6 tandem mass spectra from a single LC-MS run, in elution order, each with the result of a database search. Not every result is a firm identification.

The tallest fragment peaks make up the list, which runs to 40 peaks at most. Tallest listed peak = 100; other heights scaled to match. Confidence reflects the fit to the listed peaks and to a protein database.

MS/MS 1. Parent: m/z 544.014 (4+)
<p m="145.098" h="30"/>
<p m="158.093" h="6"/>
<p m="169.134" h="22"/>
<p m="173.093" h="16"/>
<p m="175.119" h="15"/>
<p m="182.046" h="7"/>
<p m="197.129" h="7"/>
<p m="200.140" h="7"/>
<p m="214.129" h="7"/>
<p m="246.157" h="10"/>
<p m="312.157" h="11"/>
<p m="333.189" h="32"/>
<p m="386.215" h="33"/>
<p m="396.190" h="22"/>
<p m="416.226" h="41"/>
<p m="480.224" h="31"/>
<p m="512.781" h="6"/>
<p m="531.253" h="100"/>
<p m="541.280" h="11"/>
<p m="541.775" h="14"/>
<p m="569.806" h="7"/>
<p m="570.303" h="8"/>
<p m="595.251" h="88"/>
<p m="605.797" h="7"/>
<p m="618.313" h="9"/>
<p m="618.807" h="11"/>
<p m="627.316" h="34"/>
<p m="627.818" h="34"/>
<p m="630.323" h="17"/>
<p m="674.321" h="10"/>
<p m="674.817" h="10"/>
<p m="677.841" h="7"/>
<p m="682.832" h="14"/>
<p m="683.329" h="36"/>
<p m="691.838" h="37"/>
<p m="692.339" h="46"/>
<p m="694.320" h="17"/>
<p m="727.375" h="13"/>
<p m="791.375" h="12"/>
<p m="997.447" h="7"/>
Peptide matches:
* TAGRPGKENINDEPVDM[Oxidation]SAR	near certain, 99%
Cleavages seen: 12 of 19; Protein: Transcriptional repressor p66-beta (GATAD2B, Q8WXI9); Location: 91-110
Fragment ions: 175.119 y1 | 246.157 y2 | 333.189 y3 | 480.224 y4 | 595.251 y5 | 694.320 y6 | 791.375 y7 | 396.190 y7++ | 173.093 b2 | 386.215 b4 | 512.781 b10++ | 569.806 b11++ | 627.316 b12++ | 691.838 b13++ | 158.093 y1-NH3 | 416.226 y4-CH4SO | 531.253 y5-CH4SO | 630.323 y6-CH4SO | 727.375 y7-CH4SO | 618.313 b12-H2O++ | 618.807 b12-NH3++ | 682.832 b13-H2O++ | 683.329 b13-NH3++ | 145.098 a2 | 169.134 internal PV-CO | 197.129 internal PV | 214.129 internal GR | 312.157 internal PVD | 570.303 b11++ isotope | 627.818 b12++ isotope | 692.339 b13++ isotope

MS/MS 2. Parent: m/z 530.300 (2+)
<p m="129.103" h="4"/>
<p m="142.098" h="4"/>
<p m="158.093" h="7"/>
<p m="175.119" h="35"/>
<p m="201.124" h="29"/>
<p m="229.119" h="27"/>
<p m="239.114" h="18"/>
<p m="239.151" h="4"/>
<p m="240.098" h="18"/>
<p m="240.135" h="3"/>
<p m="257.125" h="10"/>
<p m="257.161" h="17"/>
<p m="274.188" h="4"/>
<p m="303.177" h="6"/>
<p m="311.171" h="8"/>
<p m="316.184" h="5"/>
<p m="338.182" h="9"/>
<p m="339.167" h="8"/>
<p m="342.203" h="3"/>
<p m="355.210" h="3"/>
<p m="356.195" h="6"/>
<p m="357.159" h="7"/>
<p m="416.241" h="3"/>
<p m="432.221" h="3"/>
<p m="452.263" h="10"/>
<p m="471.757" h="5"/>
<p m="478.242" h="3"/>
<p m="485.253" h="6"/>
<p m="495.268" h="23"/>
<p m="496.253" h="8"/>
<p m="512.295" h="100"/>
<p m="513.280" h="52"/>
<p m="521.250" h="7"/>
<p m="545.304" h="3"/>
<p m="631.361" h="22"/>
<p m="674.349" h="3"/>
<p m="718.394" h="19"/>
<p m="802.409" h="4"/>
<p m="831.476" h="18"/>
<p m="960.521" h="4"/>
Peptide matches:
* VELSPMQKK	near certain, 98%
Cleavages seen: 4 of 8
Fragment ions: 631.361 y5 | 316.184 y5++ | 718.394 y6 | 831.476 y7 | 416.241 y7++ | 960.521 y8 | 229.119 b2 | 342.203 b3 | 129.103 y1-H2O | 471.757 y8-H2O++ | 201.124 a2 | 357.159 internal PMQ | 485.253 internal PMQK

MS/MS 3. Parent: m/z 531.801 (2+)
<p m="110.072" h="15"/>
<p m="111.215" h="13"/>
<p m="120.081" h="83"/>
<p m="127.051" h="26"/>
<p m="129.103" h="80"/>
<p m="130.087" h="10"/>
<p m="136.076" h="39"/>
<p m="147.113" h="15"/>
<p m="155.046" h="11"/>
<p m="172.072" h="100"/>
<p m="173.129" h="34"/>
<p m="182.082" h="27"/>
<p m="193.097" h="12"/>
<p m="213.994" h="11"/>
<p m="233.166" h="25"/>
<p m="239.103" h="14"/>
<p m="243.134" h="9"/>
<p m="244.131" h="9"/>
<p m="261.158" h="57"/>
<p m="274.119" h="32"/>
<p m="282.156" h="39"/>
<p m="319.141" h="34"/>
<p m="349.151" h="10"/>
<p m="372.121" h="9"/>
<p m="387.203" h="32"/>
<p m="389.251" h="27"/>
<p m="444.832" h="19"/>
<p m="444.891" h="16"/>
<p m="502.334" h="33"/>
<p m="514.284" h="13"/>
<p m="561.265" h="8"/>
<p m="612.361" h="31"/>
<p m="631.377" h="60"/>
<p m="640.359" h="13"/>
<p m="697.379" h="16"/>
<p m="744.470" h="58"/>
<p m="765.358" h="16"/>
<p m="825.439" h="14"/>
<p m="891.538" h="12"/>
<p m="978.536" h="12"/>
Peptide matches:
* GNFLEIKNK	near certain, 99%
Cleavages seen: 7 of 8; Protein: Chromodomain-helicase-DNA-binding protein 4 (CHD4, Q14839); Location: 1772-1780
Fragment ions: 147.113 y1 | 261.158 y2 | 389.251 y3 | 502.334 y4 | 631.377 y5 | 744.470 y6 | 891.538 y7 | 172.072 b2 | 319.141 b3 | 561.265 b5 | 129.103 y1-H2O | 130.087 y1-NH3 | 244.131 y2-NH3 | 155.046 b2-NH3 | 243.134 internal LE | 120.081 imm(F)

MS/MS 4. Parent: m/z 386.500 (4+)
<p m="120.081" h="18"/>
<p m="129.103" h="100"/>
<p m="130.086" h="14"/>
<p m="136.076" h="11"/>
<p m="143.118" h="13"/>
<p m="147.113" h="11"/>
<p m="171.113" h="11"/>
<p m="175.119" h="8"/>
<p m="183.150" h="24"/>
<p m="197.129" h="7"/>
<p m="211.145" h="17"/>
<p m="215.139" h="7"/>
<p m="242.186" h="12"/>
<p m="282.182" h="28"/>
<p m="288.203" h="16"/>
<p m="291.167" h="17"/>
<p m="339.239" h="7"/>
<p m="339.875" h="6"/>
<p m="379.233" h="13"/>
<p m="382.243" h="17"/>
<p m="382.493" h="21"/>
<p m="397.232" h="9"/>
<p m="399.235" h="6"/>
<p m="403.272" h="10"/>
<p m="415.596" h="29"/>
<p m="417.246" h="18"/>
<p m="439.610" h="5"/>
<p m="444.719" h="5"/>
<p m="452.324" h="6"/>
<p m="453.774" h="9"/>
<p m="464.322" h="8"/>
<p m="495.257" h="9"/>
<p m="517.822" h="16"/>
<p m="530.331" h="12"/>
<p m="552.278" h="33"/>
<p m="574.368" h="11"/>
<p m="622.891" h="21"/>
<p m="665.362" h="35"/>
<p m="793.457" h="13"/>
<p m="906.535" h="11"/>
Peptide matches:
* KVAPLKIKLGGFGSK	near certain, 99%
Cleavages seen: 10 of 14; Protein: Chromodomain-helicase-DNA-binding protein 4 (CHD4, Q14839); Location: 290-304
Fragment ions: 147.113 y1 | 291.167 y3 | 495.257 y5 | 552.278 y6 | 665.362 y7 | 793.457 y8 | 397.232 y8++ | 906.535 y9 | 453.774 y9++ | 517.822 y10++ | 574.368 y11++ | 622.891 y12++ | 415.596 y12+++ | 129.103 y1-H2O | 130.086 y1-NH3 | 211.145 b2-NH3 | 282.182 b3-NH3 | 379.233 b4-NH3 | 382.243 precursor-NH3++++ | 143.118 internal VA-CO | 171.113 internal VA | 242.186 internal LK | 339.239 internal PLK | 452.324 internal PLKI | 120.081 imm(F) | 382.493 precursor-NH3++++ isotope

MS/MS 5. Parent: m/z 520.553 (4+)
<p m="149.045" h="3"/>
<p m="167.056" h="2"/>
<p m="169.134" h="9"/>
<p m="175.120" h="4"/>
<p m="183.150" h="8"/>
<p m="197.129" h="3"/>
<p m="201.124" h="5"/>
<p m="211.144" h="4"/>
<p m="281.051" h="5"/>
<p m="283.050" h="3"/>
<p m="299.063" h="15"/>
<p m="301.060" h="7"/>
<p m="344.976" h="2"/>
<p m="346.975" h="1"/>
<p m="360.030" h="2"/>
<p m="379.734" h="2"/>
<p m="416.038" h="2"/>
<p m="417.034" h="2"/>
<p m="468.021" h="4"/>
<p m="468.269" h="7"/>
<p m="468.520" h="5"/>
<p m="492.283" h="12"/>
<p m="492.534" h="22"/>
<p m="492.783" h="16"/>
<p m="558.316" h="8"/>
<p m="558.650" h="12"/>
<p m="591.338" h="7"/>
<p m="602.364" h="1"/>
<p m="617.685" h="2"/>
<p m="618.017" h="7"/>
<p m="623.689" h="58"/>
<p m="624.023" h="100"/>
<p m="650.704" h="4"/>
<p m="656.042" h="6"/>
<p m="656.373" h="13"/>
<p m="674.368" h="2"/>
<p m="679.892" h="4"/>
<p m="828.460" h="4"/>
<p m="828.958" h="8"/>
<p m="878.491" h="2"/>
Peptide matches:
* IPPVAVRLQMSERNILSR	very likely, 90%
Cleavages seen: 7 of 17; Protein: Chromodomain-helicase-DNA-binding protein 4 (CHD4, Q14839); Location: 1878-1895
Fragment ions: 175.120 y1 | 602.364 y5 | 379.734 y6++ | 558.316 y14+++ | 591.338 y15+++ | 623.689 y16+++ | 468.021 y16++++ | 656.042 y17+++ | 492.283 y17++++ | 211.144 b2 | 828.460 y14-NH3++ | 183.150 a2 | 468.269 y16++++ isotope | 468.520 y16++++ 2nd isotope | 492.534 y17++++ isotope | 492.783 y17++++ 2nd isotope | 558.650 y14+++ isotope | 624.023 y16+++ isotope | 656.373 y17+++ isotope

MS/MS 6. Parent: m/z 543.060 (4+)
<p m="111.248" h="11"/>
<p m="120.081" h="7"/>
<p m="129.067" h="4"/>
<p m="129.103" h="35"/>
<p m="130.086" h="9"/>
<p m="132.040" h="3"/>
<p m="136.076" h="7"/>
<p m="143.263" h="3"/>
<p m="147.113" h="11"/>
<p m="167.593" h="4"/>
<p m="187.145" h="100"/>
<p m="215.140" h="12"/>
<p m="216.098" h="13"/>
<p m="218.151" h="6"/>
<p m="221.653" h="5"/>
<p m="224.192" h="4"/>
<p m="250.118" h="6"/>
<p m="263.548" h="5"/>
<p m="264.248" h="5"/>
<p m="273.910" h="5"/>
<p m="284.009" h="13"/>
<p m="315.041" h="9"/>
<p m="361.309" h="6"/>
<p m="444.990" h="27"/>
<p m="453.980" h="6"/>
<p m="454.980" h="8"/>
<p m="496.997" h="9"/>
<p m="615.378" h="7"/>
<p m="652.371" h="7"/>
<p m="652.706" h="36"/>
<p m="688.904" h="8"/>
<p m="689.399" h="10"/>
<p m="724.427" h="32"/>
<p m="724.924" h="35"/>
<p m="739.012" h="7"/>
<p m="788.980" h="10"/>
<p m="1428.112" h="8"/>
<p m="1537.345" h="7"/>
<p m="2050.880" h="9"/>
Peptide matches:
* TLTN[Deamidated]YKAFSQFVRPLIAAK	toss-up, 55%
* TLTNYKAFSQFVRPLIAAK via the M+1 peak	long shot, 30%
* TLTNYKAFSQ[Deamidated]FVRPLIAAK	long shot, 5%
Protein: Chromodomain-helicase-DNA-binding protein 4 (CHD4, Q14839); Location: 174-192
Fragment ions (top candidate): 147.113 y1 | 218.151 y2 | 615.378 y11++ | 688.904 y12++ | 724.427 y13++ | 652.371 y17+++ | 215.140 b2 | 129.103 y1-H2O | 130.086 y1-NH3 | 187.145 a2 | 216.098 internal SQ | 120.081 imm(F) | 136.076 imm(Y) | 724.924 y13++ isotope

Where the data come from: Material from Homo sapiens was analysed. Digestion protease: trypsin. The fragments were produced by HCD.